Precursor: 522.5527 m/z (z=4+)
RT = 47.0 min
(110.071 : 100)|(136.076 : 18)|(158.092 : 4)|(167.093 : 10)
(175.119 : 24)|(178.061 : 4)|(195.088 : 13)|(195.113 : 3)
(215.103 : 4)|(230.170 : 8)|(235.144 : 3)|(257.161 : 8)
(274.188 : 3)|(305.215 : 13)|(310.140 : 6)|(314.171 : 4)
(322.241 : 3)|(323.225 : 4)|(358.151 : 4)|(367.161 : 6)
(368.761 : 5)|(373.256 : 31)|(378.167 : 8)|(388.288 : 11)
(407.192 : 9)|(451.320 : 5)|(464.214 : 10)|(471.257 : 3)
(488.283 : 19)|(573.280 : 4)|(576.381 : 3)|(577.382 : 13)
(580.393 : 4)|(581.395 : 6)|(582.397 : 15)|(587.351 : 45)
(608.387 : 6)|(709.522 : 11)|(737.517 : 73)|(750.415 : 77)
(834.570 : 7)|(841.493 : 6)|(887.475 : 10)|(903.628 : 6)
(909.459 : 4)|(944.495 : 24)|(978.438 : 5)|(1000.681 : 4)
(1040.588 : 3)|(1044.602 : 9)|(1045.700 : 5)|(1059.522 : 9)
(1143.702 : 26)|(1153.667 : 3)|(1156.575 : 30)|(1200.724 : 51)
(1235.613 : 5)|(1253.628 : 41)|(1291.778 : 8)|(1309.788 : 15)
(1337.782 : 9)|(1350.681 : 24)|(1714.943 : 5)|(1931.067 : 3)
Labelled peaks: 110.071 -> imm H; 136.076 -> imm Y; 158.092 -> y1-NH3; 167.093 -> int GH-CO; 175.119 -> y1; 195.088 -> int GH; 195.113 -> int PP; 215.103 -> int VD; 257.161 -> y2-NH3; 274.188 -> y2; 305.215 -> tag ion; 310.140 -> int PPD; 314.171 -> int VDV; 358.151 -> int GHY; 367.161 -> int PPDG; 373.256 -> y3; 378.167 -> int YVD; 407.192 -> int PPPD; 464.214 -> int PPPDG; 471.257 -> y4-NH3; 488.283 -> y4; 587.351 -> y5; 709.522 -> a1; 737.517 -> b1; 750.415 -> y6; 834.570 -> b2; 887.475 -> y7; 903.628 -> a3; 944.495 -> y8; 1059.522 -> y9; 1143.702 -> b5; 1156.575 -> y10; 1200.724 -> b6; 1235.613 -> y11-H2O; 1253.628 -> y11; 1309.788 -> a7; 1337.782 -> b7; 1350.681 -> y12; 1714.943 -> b10
Peptide: (tmtpro)-K(tmtpro)PPPDGHYVDVVR, probability 0.99
Formula: C83[13C]14H153N21[15N]4O25
Theoretical neutral mass: 2086.1821 Da
Error: -0.2 ppm
Intensity explained: 84%
Cleavages seen: 12 of 12
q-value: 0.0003
Order taken from the database: none

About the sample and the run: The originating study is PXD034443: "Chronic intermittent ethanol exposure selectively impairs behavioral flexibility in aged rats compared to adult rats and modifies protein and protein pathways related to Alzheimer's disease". This sample is of Rattus norvegicus origin. Conditions of this sample: material: hippocampus; time: young adult (8 weeks old at start); tmt mix: ethanol gavage and water gavage rats; fraction: 4. The digesting enzyme was trypsin. The experiment used Q Exactive HF as its mass spectrometer.